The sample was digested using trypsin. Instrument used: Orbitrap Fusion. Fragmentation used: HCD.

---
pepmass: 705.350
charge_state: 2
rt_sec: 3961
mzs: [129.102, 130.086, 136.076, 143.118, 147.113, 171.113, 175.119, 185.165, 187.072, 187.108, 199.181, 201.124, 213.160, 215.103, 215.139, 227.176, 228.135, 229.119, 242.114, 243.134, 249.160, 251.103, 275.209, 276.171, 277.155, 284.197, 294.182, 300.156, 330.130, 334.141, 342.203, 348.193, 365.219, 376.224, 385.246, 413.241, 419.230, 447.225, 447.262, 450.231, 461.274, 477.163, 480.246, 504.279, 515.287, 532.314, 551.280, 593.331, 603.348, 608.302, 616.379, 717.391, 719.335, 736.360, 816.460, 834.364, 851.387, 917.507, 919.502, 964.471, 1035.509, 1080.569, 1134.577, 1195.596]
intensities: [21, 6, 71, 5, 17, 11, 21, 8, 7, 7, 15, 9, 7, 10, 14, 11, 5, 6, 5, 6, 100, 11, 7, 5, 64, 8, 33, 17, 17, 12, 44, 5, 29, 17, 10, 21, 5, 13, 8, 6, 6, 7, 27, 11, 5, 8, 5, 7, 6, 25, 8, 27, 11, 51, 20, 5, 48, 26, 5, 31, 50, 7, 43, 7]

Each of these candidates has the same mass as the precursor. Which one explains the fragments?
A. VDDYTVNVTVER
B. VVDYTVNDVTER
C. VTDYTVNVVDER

VDDYTVNVTVER, candidate A. The number of matched b and y ions is 10 for A, 2 for B and 2 for C.

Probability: 99%
Annotated peaks: 136.076 = immonium Y; 175.119 = y1; 187.108 = a2; 215.103 = b2; 330.130 = b3; 504.279 = y4; 603.348 = y5; 717.391 = y6; 816.460 = y7; 917.507 = y8; 1080.569 = y9; 1195.596 = y10
Further peaks fit a co-eluting peptide: YIVALDQGTTSSR, charge 2, m/z 705.86; its peaks: 277.155 = b2; 376.224 = b3; 447.262 = b4; 450.231 = y4; 551.280 = y5; 608.302 = y6; 736.360 = y7; 851.387 = y8; 964.471 = y9; 1035.509 = y10; 1134.577 = y11